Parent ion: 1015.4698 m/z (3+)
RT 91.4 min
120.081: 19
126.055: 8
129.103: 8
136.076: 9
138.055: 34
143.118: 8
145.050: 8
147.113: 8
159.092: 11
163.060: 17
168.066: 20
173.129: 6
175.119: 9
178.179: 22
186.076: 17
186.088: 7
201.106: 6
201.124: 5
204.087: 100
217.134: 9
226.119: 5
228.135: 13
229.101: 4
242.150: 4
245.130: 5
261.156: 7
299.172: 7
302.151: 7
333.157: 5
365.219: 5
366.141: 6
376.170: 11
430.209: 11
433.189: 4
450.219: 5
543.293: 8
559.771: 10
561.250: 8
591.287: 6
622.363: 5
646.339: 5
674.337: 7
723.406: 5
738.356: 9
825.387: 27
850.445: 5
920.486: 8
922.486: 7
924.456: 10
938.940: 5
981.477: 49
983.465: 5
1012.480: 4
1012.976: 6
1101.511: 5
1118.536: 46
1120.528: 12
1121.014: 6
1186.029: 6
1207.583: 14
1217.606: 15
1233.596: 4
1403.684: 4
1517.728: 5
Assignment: MPFGQLMSEFGGSGTGGWVHGVSFSASGNR
Match probability: 99%
PTMs: none
Cleavages seen: 17 of 29
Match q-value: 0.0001
Protein match: Actin-related protein 2/3 complex subunit 1A (Arpc1a, Q9R0Q6)
Organism: Mus musculus
Measured neutral mass: 3043.388 Da
Order not fixed by the main ion series: M1-P2, M7-E9, G11-T15, S25-N29
Annotation:
120.081: 19 Imm-F
126.055: 8 ?
129.103: 8 ?
136.076: 9 ?
138.055: 34 ?
143.118: 8 ?
145.050: 8 ?
147.113: 8 ?
159.092: 11 Imm-W
163.060: 17 ?
168.066: 20 ?
173.129: 6 ?
175.119: 9 y1
178.179: 22 ?
186.076: 17 ?
186.088: 7 ?
201.106: 6 a2
201.124: 5 ?
204.087: 100 ?
217.134: 9 ?
226.119: 5 ?
228.135: 13 ?
229.101: 4 b2
242.150: 4 ?
245.130: 5 ?
261.156: 7 ?
299.172: 7 internal GQL
302.151: 7 internal PFG
333.157: 5 internal FGQ
365.219: 5 ?
366.141: 6 ?
376.170: 11 b3
430.209: 11 internal PFGQ
433.189: 4 b4
450.219: 5 ?
543.293: 8 internal PFGQL
559.771: 10 y11++
561.250: 8 b5
591.287: 6 y6
622.363: 5 ?
646.339: 5 a6
674.337: 7 b6
723.406: 5 ?
738.356: 9 y7
825.387: 27 y8
850.445: 5 ?
920.486: 8 ?
922.486: 7 ?
924.456: 10 y9
938.940: 5 y20++
981.477: 49 y10
983.465: 5 ?
1012.480: 4 y21++
1012.976: 6 y21++ M+1
1101.511: 5 y11-NH3
1118.536: 46 y11
1120.528: 12 ?
1121.014: 6 ?
1186.029: 6 y24++
1207.583: 14 ?
1217.606: 15 y12
1233.596: 4 ?
1403.684: 4 y13
1517.728: 5 y15

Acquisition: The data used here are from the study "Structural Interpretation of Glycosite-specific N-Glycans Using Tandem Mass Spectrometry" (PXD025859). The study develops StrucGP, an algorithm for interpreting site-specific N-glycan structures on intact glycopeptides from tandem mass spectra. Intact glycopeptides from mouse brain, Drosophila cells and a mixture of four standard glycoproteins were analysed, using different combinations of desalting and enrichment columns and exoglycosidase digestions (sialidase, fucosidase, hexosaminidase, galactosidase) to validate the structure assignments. Proteins reduced (DTT), alkylated (iodoacetamide), trypsin digested twice, desalted on C18/HLB; intact glycopeptides enriched by Oasis MAX and/or ZIC-HILIC in different orders; some treated with exoglycosidases; LC-MS/MS on Orbitrap Fusion Lumos with stepped collision energy. Conditions of this sample: organism: Mus musculus; material: brain; treatment: untreated; extract: MAX glycopeptide enrichment. Cleavage enzyme: trypsin. MS/MS on Orbitrap Fusion Lumos, fragmentation by HCD.